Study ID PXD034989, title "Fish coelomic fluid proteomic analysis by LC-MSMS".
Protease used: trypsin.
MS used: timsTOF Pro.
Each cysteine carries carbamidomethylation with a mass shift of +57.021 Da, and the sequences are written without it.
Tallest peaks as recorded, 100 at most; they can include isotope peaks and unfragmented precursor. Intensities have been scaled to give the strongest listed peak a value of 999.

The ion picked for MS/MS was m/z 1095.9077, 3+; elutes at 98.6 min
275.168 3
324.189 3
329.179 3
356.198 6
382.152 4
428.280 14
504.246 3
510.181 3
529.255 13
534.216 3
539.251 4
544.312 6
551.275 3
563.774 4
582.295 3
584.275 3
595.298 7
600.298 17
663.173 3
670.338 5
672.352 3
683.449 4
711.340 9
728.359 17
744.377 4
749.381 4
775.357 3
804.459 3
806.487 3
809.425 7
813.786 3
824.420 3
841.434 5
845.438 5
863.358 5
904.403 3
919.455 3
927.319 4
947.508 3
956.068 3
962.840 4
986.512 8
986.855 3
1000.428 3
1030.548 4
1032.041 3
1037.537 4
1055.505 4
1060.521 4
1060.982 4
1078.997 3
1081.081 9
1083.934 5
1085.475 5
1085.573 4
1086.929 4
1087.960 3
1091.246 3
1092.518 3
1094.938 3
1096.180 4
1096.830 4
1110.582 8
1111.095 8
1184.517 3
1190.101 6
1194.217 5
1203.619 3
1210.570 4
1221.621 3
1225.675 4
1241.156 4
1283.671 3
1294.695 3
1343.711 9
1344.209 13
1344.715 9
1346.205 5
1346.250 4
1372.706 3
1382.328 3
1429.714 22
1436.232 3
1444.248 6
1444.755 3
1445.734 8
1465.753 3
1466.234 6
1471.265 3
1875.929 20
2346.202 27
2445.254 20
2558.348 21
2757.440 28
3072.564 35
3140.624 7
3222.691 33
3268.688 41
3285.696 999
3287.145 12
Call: ITNAEAQIVEILNHLVTSNVAM[+15.9949]VHEDAPLK
Chance of being right: 0.60
Not ruled out: none found
Observed mass: 3284.701 Da
Peaks accounted for: 428.280 -> y4, 672.352 -> y6, 809.425 -> y7, 1055.505 -> y9, 563.774 -> y10^2, 670.338 -> y12^2, 2346.202 -> y21, 2445.254 -> y22, 2558.348 -> y23, 1343.711 -> y24^2, 2757.440 -> y25, 986.512 -> y27^3, 329.179 -> b3, 529.255 -> b5, 600.298 -> b6, 728.359 -> b7, 841.434 -> b8, 1429.714 -> b26^2, 582.295 -> b6-H2O, 711.340 -> b7-NH3, 824.420 -> b8-NH3, 3285.696 -> precursor, 986.855 -> y27^3 13C, 1344.209 -> y24^2 13C, 1344.715 -> y24^2 13C2